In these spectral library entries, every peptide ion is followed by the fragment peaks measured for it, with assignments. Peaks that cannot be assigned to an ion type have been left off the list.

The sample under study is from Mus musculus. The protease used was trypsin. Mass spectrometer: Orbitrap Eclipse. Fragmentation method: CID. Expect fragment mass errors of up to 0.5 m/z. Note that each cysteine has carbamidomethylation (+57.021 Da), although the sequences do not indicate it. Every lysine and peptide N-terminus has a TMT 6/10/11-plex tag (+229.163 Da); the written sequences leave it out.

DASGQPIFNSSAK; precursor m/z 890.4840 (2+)
376.26=20 [y1+],
416.15=8 [b2+],
503.35=9 [b3+],
534.32=14 [y3+],
560.17=17 [b4+],
621.35=16 [y4+],
660.36=25 [a5+],
688.34=62 [b5+],
689.16=8 [b5+ iso1],
735.40=23 [y5+],
1092.50=100 [y8+],
1093.43=10 [y8+ iso1],
1220.62=23 [y9+],
1277.80=9 [y10+],
1364.62=10 [y11+]
Estimated probability: 99%